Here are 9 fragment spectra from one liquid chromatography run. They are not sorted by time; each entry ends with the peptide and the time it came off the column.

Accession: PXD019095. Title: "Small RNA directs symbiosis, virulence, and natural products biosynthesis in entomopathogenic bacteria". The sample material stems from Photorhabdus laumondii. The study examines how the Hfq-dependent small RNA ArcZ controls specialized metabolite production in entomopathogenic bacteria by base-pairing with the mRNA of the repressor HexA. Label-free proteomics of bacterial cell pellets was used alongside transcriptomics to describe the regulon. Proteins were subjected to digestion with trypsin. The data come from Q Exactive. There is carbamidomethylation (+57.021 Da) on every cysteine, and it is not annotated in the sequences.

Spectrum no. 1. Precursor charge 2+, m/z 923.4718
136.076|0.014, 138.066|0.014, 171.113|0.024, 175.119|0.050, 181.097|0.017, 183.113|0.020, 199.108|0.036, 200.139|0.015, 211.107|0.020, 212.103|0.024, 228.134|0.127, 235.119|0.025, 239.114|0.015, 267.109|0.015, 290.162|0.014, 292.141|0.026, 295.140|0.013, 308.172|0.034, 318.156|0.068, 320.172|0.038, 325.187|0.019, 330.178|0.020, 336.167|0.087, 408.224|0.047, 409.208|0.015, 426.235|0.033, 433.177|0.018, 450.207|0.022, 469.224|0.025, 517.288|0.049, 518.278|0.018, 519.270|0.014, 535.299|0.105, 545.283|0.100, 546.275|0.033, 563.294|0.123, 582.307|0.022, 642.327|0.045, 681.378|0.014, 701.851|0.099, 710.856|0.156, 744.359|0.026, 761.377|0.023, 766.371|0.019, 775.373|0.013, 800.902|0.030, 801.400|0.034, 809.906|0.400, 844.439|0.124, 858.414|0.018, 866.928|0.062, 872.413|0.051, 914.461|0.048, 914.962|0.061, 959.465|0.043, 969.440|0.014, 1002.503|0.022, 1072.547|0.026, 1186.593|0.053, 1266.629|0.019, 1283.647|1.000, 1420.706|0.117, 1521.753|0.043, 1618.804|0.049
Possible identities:
1. LNPTHPNIDYVLYMR (0.99)
Assignments: 175.119 (y1) | 469.224 (y3) | 582.307 (y4) | 681.378 (y5) | 844.439 (y6) | 959.465 (y7) | 1072.547 (y8) | 1186.593 (y9) | 1283.647 (y10) | 642.327 (y10++) | 1420.706 (y11) | 710.856 (y11++) | 1521.753 (y12) | 761.377 (y12++) | 1618.804 (y13) | 809.906 (y13++) | 866.928 (y14++) | 228.134 (b2) | 325.187 (b3) | 426.235 (b4) | 563.294 (b5) | 1002.503 (b9) | 1266.629 (y10-NH3) | 701.851 (y11-H2O++) | 800.902 (y13-H2O++) | 801.400 (y13-NH3++) | 858.414 (y14-NH3++) | 211.107 (b2-NH3) | 408.224 (b4-H2O) | 409.208 (b4-NH3) | 545.283 (b5-H2O) | 200.139 (a2) | 535.299 (a5) | 914.461 (prec-H2O++) | 914.962 (prec-NH3++) | 171.113 (int(PT-CO)) | 181.097 (int(PT-H2O)) | 199.108 (int(PT)) | 212.103 (int(NP)) | 235.119 (int(HP)) | 239.114 (int(TH)) | 318.156 (int(PTH-H2O)) | 336.167 (int(PTH)) | 450.207 (int(NPTH)) | 136.076 (Imm-Y)
RT (min): 49.8

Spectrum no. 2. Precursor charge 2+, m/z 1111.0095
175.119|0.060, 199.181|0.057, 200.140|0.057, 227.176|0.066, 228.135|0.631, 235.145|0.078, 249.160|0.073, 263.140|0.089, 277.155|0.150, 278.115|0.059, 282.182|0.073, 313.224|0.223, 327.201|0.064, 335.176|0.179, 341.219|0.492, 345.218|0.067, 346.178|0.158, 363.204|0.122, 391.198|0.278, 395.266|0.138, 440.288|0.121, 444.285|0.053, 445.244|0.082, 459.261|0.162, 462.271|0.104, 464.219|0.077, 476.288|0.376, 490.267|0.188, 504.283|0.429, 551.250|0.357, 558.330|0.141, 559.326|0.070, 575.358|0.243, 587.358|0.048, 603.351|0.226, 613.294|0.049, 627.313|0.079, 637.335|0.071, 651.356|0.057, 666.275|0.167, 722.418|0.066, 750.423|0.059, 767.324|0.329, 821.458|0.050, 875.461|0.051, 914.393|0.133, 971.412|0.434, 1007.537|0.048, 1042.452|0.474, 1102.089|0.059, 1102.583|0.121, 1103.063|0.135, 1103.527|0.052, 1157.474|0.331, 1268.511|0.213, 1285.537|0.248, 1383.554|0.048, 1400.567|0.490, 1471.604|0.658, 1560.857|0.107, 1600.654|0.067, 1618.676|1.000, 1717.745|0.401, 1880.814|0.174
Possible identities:
1. GGLLYVFADQDAGFTDSEGMK (0.99)
Assignments: 335.176 (y3) | 464.219 (y4) | 551.250 (y5) | 666.275 (y6) | 767.324 (y7) | 914.393 (y8) | 971.412 (y9) | 1042.452 (y10) | 1157.474 (y11) | 1285.537 (y12) | 1400.567 (y13) | 1471.604 (y14) | 1618.676 (y15) | 1717.745 (y16) | 1880.814 (y17) | 228.135 (b3) | 341.219 (b4) | 504.283 (b5) | 603.351 (b6) | 750.423 (b7) | 821.458 (b8) | 1268.511 (y12-NH3) | 1600.654 (y15-H2O) | 200.140 (a3) | 313.224 (a4) | 476.288 (a5) | 575.358 (a6) | 722.418 (a7) | 199.181 (int(LL-CO)) | 227.176 (int(LL)) | 235.145 (int(YV-CO)) | 249.160 (int(LY-CO)) | 263.140 (int(YV)) | 277.155 (int(LY))
RT (min): 66.8

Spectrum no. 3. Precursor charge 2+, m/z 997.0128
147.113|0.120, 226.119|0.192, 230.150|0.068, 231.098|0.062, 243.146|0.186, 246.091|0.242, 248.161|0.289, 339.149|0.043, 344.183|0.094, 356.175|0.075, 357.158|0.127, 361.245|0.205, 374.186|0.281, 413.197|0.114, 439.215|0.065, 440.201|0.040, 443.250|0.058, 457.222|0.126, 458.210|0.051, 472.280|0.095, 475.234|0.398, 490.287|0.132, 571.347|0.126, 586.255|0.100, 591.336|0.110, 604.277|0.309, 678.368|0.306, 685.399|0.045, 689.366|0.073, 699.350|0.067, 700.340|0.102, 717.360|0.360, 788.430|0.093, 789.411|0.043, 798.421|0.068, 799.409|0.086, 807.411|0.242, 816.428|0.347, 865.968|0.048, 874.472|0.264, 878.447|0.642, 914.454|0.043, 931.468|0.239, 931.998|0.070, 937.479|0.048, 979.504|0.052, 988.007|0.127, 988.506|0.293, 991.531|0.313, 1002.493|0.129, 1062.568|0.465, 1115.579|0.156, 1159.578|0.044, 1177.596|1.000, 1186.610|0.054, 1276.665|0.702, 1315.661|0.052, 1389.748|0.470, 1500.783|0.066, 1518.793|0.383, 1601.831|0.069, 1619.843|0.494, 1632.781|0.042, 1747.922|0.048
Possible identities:
1. MNKTELVDAIAESTELTK (0.99)
Assignments: 147.113 (y1) | 248.161 (y2) | 361.245 (y3) | 490.287 (y4) | 591.336 (y5) | 678.368 (y6) | 807.411 (y7) | 878.447 (y8) | 991.531 (y9) | 1062.568 (y10) | 1177.596 (y11) | 1276.665 (y12) | 1389.748 (y13) | 1518.793 (y14) | 1619.843 (y15) | 1747.922 (y16) | 874.472 (y16++) | 246.091 (b2) | 374.186 (b3) | 475.234 (b4) | 604.277 (b5) | 717.360 (b6) | 816.428 (b7) | 1002.493 (b9) | 1115.579 (b10) | 1186.610 (b11) | 1315.661 (b12) | 1632.781 (b15) | 230.150 (y2-H2O) | 472.280 (y4-H2O) | 1159.578 (y11-H2O) | 1500.783 (y14-H2O) | 1601.831 (y15-H2O) | 356.175 (b3-H2O) | 357.158 (b3-NH3) | 457.222 (b4-H2O) | 458.210 (b4-NH3) | 699.350 (b6-H2O) | 700.340 (b6-NH3) | 798.421 (b7-H2O) | 799.409 (b7-NH3) | 689.366 (a6) | 788.430 (a7) | 988.007 (prec-H2O++) | 988.506 (prec-NH3++) | 231.098 (int(TE)) | 243.146 (int(NK)) | 344.183 (int(TEL)) | 443.250 (int(TELV))
RT (min): 53.0

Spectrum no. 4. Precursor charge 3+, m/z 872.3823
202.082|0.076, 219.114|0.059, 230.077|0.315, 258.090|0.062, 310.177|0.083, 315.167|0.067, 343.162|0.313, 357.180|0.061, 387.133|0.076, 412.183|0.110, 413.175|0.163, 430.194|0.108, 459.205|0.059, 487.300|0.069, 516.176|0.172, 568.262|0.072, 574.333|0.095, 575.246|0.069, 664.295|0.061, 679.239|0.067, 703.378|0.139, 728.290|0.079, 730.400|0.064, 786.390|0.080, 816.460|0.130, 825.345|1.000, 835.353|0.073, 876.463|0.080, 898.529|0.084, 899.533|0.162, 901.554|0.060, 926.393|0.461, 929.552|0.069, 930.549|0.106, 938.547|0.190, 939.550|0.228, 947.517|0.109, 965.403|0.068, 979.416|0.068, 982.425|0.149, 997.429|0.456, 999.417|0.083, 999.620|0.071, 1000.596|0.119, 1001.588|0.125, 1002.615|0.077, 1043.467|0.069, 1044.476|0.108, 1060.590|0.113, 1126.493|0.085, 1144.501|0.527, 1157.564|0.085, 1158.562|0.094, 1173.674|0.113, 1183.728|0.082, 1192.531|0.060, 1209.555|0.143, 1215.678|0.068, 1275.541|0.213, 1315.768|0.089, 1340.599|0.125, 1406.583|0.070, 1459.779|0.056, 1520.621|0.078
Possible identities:
1. NDLSYAGNFLNMMFATPCEEYK (0.99)
Assignments: 310.177 (y2) | 568.262 (y4) | 728.290 (y5) | 825.345 (y6) | 413.175 (y6++) | 926.393 (y7) | 997.429 (y8) | 1144.501 (y9) | 1275.541 (y10) | 1406.583 (y11) | 1520.621 (y12) | 230.077 (b2) | 343.162 (b3) | 430.194 (b4) | 664.295 (b6) | 835.353 (b8) | 982.425 (b9) | 1209.555 (b11) | 1340.599 (b12) | 979.416 (y8-H2O) | 1126.493 (y9-H2O) | 412.183 (b4-H2O) | 575.246 (b5-H2O) | 965.403 (b9-NH3) | 1192.531 (b11-NH3) | 202.082 (a2) | 315.167 (a3) | 219.114 (int(FA)) | 258.090 (int(PC)) | 387.133 (int(PCE)) | 516.176 (int(PCEE)) | 679.239 (int(PCEEY))
RT (min): 76.9

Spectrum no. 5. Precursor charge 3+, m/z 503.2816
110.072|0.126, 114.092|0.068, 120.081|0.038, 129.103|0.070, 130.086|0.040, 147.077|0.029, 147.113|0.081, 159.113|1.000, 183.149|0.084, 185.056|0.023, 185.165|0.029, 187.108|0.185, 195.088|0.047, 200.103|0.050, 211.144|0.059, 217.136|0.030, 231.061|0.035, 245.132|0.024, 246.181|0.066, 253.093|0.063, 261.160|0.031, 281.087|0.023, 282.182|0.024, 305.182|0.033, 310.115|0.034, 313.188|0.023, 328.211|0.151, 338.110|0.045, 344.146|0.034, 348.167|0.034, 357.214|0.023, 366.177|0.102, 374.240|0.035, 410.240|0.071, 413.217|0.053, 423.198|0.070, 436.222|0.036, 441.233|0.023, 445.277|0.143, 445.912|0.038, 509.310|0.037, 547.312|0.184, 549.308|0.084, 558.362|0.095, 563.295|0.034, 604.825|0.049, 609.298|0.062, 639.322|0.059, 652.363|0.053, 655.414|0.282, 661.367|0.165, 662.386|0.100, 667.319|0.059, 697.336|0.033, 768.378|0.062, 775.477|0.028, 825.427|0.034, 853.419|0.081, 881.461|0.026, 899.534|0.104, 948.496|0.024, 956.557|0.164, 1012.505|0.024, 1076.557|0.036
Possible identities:
1. SVIDHGPFPLAQVK (0.99)
Assignments: 147.113 (y1) | 246.181 (y2) | 374.240 (y3) | 445.277 (y4) | 558.362 (y5) | 655.414 (y6) | 328.211 (y6++) | 899.534 (y8) | 956.557 (y9) | 547.312 (y10++) | 604.825 (y11++) | 661.367 (y12++) | 187.108 (b2) | 609.298 (b6) | 853.419 (b8) | 129.103 (y1-H2O) | 130.086 (y1-NH3) | 357.214 (y3-NH3) | 652.363 (y12-H2O++) | 282.182 (b3-H2O) | 159.113 (a2) | 825.427 (a8) | 183.149 (int(PL-CO)) | 195.088 (int(HG)) | 200.103 (int(AQ)) | 211.144 (int(PL)) | 217.136 (int(PF-CO)) | 245.132 (int(PF)) | 253.093 (int(DH)) | 310.115 (int(DHG)) | 313.188 (int(LAQ)) | 366.177 (int(IDH)) | 410.240 (int(PLAQ)) | 423.198 (int(IDHG)) | 509.310 (int(PLAQV)) | 110.072 (Imm-H) | 120.081 (Imm-F)
RT (min): 43.4

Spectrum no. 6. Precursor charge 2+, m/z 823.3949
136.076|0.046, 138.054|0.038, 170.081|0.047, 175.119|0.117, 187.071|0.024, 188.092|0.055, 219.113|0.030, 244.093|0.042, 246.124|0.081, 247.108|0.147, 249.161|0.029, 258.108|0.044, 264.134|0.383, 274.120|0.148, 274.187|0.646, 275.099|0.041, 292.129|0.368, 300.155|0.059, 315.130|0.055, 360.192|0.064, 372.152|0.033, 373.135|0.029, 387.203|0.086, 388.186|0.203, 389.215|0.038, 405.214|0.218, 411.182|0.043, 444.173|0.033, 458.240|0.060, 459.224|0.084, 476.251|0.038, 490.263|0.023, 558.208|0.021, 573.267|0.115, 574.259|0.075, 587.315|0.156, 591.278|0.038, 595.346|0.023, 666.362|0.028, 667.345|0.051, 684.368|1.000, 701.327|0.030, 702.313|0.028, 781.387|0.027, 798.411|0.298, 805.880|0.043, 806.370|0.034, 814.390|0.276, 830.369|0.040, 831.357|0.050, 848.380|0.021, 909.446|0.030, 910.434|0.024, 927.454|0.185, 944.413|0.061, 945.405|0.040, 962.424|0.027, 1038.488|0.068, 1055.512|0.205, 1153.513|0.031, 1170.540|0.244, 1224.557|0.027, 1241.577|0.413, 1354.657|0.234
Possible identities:
1. QYIADQENPPTDVR (0.99)
Assignments: 175.119 (y1) | 274.187 (y2) | 389.215 (y3) | 490.263 (y4) | 587.315 (y5) | 684.368 (y6) | 798.411 (y7) | 927.454 (y8) | 1055.512 (y9) | 1170.540 (y10) | 1241.577 (y11) | 1354.657 (y12) | 292.129 (b2) | 405.214 (b3) | 476.251 (b4) | 591.278 (b5) | 848.380 (b7) | 962.424 (b8) | 666.362 (y6-H2O) | 667.345 (y6-NH3) | 781.387 (y7-NH3) | 909.446 (y8-H2O) | 910.434 (y8-NH3) | 1038.488 (y9-NH3) | 1153.513 (y10-NH3) | 1224.557 (y11-NH3) | 274.120 (b2-H2O) | 387.203 (b3-H2O) | 388.186 (b3-NH3) | 458.240 (b4-H2O) | 459.224 (b4-NH3) | 573.267 (b5-H2O) | 701.327 (b6-H2O) | 702.313 (b6-NH3) | 830.369 (b7-H2O) | 831.357 (b7-NH3) | 944.413 (b8-H2O) | 945.405 (b8-NH3) | 264.134 (a2) | 814.390 (prec-H2O++) | 187.071 (int(AD)) | 244.093 (int(DQ)) | 258.108 (int(QE)) | 300.155 (int(IAD)) | 315.130 (int(ADQ)) | 372.152 (int(QEN)) | 373.135 (int(DQE)) | 411.182 (int(PPTD)) | 444.173 (int(ADQE)) | 136.076 (Imm-Y)
RT (min): 23.4

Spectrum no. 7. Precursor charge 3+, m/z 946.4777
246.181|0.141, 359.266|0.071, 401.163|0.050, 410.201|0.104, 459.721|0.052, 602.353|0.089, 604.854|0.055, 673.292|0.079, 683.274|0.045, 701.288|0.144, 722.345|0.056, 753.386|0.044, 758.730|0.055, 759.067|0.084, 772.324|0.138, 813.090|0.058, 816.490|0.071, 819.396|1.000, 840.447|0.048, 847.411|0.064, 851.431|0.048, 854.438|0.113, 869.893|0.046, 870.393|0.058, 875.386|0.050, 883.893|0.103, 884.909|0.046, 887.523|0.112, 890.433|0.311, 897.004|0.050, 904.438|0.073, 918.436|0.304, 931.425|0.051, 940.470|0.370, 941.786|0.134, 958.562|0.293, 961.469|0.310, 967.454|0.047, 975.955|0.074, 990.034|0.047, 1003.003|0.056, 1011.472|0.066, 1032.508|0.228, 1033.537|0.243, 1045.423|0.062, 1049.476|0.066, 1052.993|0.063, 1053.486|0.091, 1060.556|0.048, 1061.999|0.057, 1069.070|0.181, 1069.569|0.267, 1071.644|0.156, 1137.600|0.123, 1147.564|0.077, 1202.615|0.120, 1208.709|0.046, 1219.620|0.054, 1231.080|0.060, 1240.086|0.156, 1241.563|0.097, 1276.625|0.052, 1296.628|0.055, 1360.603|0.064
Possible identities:
1. EGVDYHASADLTGQANHLAATIGADIVK (0.99)
Assignments: 246.181 (y2) | 359.266 (y3) | 602.353 (y6) | 816.490 (y8) | 887.523 (y9) | 958.562 (y10) | 1071.644 (y11) | 1208.709 (y12) | 604.854 (y12++) | 840.447 (y17++) | 897.004 (y18++) | 990.034 (y20++) | 1033.537 (y21++) | 1069.070 (y22++) | 1137.600 (y23++) | 1276.625 (y25++) | 851.431 (y25+++) | 401.163 (b4) | 701.288 (b6) | 772.324 (b7) | 1045.423 (b10) | 883.893 (b17++) | 975.955 (b19++) | 1011.472 (b20++) | 1061.999 (b21++) | 1240.086 (b25++) | 1296.628 (b26++) | 1060.556 (y22-NH3++) | 683.274 (b6-H2O) | 1241.563 (b12-H2O) | 875.386 (b17-NH3++) | 931.425 (b18-H2O++) | 967.454 (b19-NH3++) | 1052.993 (b21-H2O++) | 1053.486 (b21-NH3++) | 1231.080 (b25-H2O++) | 673.292 (a6) | 1069.569 (y22++ iso1)
Further peaks fit a co-eluting peptide: GNPTVEAEVHLEGGFVGLAAAPSGASTGSR (3+, m/z 946.80): 722.345 (y8) | 819.396 (y9) | 890.433 (y10) | 961.469 (y11) | 1032.508 (y12) | 1147.564 (b11) | 1202.615 (y14)
RT (min): 58.3

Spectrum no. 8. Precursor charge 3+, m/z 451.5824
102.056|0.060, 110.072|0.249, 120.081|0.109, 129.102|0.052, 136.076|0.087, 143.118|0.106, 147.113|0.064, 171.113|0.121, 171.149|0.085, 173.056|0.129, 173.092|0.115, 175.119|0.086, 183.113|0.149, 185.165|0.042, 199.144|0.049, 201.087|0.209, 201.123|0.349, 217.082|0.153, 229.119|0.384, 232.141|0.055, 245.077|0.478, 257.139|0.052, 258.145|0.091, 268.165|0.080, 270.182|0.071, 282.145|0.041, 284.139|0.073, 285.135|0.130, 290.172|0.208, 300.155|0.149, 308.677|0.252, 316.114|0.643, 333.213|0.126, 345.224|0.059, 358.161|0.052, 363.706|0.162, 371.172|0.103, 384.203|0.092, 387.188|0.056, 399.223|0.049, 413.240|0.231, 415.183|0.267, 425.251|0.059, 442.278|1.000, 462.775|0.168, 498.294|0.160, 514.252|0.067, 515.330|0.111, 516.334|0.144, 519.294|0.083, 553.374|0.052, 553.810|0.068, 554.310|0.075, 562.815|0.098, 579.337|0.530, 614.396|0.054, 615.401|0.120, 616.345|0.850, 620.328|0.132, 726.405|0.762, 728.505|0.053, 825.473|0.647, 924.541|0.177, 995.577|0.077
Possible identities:
1. IDEAVVFHPLGR (0.99)
Assignments: 175.119 (y1) | 232.141 (y2) | 345.224 (y3) | 442.278 (y4) | 579.337 (y5) | 290.172 (y5++) | 726.405 (y6) | 363.706 (y6++) | 825.473 (y7) | 413.240 (y7++) | 924.541 (y8) | 462.775 (y8++) | 995.577 (y9) | 498.294 (y9++) | 562.815 (y10++) | 620.328 (y11++) | 229.119 (b2) | 358.161 (b3) | 425.251 (y4-NH3) | 553.810 (y10-H2O++) | 201.123 (a2) | 143.118 (int(AV-CO)) | 171.113 (int(AV)) | 171.149 (int(VV-CO)) | 173.092 (int(EA-CO)) | 199.144 (int(VV)) | 201.087 (int(EA)) | 217.082 (int(DE-CO)) | 245.077 (int(DE)) | 257.139 (int(FH-CO)) | 268.165 (int(PLG)) | 270.182 (int(AVV)) | 282.145 (int(EAV-H2O)) | 285.135 (int(FH)) | 300.155 (int(EAV)) | 316.114 (int(DEA)) | 384.203 (int(VFH)) | 399.223 (int(EAVV)) | 415.183 (int(DEAV)) | 102.056 (Imm-E) | 110.072 (Imm-H) | 120.081 (Imm-F) | 554.310 (y10-H2O++ iso1)
RT (min): 42.0

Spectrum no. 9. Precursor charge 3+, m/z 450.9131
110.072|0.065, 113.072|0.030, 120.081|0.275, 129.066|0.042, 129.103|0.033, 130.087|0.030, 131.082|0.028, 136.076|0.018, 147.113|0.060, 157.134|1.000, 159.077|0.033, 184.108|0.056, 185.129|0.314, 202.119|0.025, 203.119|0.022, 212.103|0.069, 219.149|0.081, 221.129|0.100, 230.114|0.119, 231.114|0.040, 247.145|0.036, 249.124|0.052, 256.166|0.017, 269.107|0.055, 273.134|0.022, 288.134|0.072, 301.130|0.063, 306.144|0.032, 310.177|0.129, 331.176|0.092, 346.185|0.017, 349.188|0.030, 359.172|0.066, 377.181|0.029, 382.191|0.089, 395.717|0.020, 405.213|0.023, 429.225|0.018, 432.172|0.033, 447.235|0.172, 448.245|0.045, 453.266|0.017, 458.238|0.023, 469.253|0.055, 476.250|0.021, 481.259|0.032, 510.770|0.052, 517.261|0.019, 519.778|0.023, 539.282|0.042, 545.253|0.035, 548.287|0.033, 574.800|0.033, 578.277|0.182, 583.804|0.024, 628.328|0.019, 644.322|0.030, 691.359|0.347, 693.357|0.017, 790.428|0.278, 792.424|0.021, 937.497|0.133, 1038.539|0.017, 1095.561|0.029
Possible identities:
1. ALAGTFVLMHYK (0.99)
Assignments: 147.113 (y1) | 310.177 (y2) | 447.235 (y3) | 578.277 (y4) | 691.359 (y5) | 346.185 (y5++) | 790.428 (y6) | 395.717 (y6++) | 937.497 (y7) | 469.253 (y7++) | 1038.539 (y8) | 519.778 (y8++) | 1095.561 (y9) | 548.287 (y9++) | 583.804 (y10++) | 185.129 (b2) | 256.166 (b3) | 129.103 (y1-H2O) | 130.087 (y1-NH3) | 429.225 (y3-H2O) | 510.770 (y8-H2O++) | 539.282 (y9-H2O++) | 574.800 (y10-H2O++) | 157.134 (a2) | 129.066 (int(AG)) | 131.082 (int(GT-CO)) | 159.077 (int(GT)) | 212.103 (int(AGT-H2O)) | 219.149 (int(FV-CO)) | 221.129 (int(TF-CO)) | 230.114 (int(AGT)) | 231.114 (int(TF-H2O)) | 247.145 (int(FV)) | 249.124 (int(TF)) | 269.107 (int(MH)) | 273.134 (int(HY-CO)) | 288.134 (int(GTF-H2O)) | 301.130 (int(HY)) | 306.144 (int(GTF)) | 377.181 (int(AGTF)) | 382.191 (int(LMH)) | 405.213 (int(GTFV)) | 432.172 (int(MHY)) | 481.259 (int(VLMH)) | 545.253 (int(LMHY)) | 110.072 (Imm-H) | 120.081 (Imm-F) | 136.076 (Imm-Y) | 448.245 (y3 iso1)
RT (min): 45.7